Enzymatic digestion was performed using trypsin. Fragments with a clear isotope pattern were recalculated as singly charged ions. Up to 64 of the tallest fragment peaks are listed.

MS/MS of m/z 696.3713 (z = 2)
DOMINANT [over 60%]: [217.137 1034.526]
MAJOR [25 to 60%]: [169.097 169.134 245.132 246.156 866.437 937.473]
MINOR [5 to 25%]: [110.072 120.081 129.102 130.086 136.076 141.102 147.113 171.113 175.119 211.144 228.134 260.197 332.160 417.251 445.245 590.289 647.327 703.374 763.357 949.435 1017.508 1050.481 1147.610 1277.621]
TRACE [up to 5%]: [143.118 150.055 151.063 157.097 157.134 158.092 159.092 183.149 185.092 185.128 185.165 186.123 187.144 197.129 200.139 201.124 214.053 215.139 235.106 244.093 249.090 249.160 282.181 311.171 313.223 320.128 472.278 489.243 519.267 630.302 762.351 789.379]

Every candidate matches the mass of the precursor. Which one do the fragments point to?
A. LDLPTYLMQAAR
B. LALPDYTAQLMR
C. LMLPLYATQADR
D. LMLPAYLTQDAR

D, sequence LMLPAYLTQDAR.

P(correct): 0.99
Peak assignments: {"136.08": "immonium Y", "141.10": "PA-CO internal", "158.09": "y1-NH3", "169.10": "PA internal", "175.12": "y1", "183.15": "LP-CO internal", "187.14": "LT-CO internal", "197.13": "LT-H2O internal", "211.14": "LP internal", "215.14": "LT internal", "217.14": "a2", "235.11": "AY internal", "244.09": "QD internal", "245.13": "b2", "246.16": "y2", "282.18": "LPA internal", "332.16": "PAY internal", "445.25": "LPAY internal", "489.24": "y4", "590.29": "y5", "703.37": "y6", "866.44": "y7", "937.47": "y8", "1017.51": "y9-NH3", "1034.53": "y9", "1147.61": "y10"}